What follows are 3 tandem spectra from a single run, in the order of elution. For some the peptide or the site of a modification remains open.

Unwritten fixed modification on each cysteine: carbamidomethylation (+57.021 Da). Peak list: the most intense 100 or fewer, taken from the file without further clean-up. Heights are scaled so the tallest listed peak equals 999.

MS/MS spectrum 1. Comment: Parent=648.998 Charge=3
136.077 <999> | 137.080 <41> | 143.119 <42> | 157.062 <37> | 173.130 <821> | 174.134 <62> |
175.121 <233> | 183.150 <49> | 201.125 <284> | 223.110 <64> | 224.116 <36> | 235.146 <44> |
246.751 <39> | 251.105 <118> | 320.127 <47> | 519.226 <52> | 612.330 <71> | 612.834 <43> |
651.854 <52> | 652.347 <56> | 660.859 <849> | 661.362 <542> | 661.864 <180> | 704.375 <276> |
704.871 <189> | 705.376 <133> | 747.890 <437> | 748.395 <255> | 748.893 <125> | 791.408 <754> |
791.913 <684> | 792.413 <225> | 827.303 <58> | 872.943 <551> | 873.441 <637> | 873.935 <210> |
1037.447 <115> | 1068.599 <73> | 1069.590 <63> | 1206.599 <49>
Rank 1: SLYSSSPGGAYVTRSSAVR (fairly confident, 90%)
Marked peaks: 175.121 y1; 612.330 y12++; 660.859 y13++; 704.375 y14++; 747.890 y15++; 791.408 y16++; 872.943 y17++; 201.125 b2; 651.854 y13-H2O++; 652.347 y13-NH3++; 173.130 a2; 223.110 YS-CO internal; 251.105 YS internal; 136.077 immonium Y; 137.080 immonium Y isotope; 174.134 a2 isotope; 612.834 y12++ isotope; 661.362 y13++ isotope; 661.864 y13++ 2nd isotope; 704.871 y14++ isotope; 705.376 y14++ 2nd isotope; 748.395 y15++ isotope; 748.893 y15++ 2nd isotope; 791.913 y16++ isotope; 792.413 y16++ 2nd isotope; 873.441 y17++ isotope; 873.935 y17++ 2nd isotope

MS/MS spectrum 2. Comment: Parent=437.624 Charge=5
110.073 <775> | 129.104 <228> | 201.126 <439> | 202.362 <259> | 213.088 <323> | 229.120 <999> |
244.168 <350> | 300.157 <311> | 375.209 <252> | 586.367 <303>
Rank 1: VEAPDVEVHGPDWHLKMPK (tentative, 60%)
Marked peaks: 244.168 y2; 375.209 y3; 229.120 b2; 300.157 b3; 129.104 y1-H2O; 201.126 a2; 213.088 PD internal; 110.073 immonium H

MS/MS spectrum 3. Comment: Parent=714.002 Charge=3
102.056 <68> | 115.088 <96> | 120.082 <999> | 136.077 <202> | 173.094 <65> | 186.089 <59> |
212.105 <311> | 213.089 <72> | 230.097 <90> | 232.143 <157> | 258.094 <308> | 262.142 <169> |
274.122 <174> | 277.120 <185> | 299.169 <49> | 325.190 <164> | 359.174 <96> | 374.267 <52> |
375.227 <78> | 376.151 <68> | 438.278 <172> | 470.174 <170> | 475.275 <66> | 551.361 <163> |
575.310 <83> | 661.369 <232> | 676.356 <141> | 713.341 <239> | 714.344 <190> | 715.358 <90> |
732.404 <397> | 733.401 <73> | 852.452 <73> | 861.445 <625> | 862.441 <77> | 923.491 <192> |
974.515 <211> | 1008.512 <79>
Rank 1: GSFEPCPDYILGQTAEIDK (fairly confident, 90%)
Marked peaks: 262.142 y2; 375.227 y3; 575.310 y5; 676.356 y6; 861.445 y8; 974.515 y9; 274.122 b3-H2O; 173.094 TA internal; 186.089 GQ internal; 213.089 PD internal; 230.097 PC-CO internal; 258.094 PC internal; 277.120 FE internal; 376.151 PDY internal; 470.174 PCPD internal; 102.056 immonium E; 120.082 immonium F; 136.077 immonium Y; 862.441 y8 isotope
Apparently also in the isolation window: PGGLLLGDEAPNFEANTTIGR (3+), giving 212.105 b3; 232.143 y2; 325.190 b4; 438.278 b5; 551.361 b6; 661.369 y6; 732.404 y7; 852.452 b9; 923.491 b10

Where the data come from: Source species: Mus musculus. The study identifies proteins bound to the chaperone Hsc70 in mouse embryonic fibroblasts carrying oncogenic K-Ras G12V, in cells with altered autophagy. Hsc70 complexes were co-immunoprecipitated and analysed by quantitative nano-LC-MS/MS. Four sample groups were each run in triplicate. Experimental condition: strain: mouse embryonic fibroblasts, K-Ras G12V; material: cells; extract: Hsc70 co-immunoprecipitation. Digestion of the proteins employed trypsin. MS used: Q Exactive.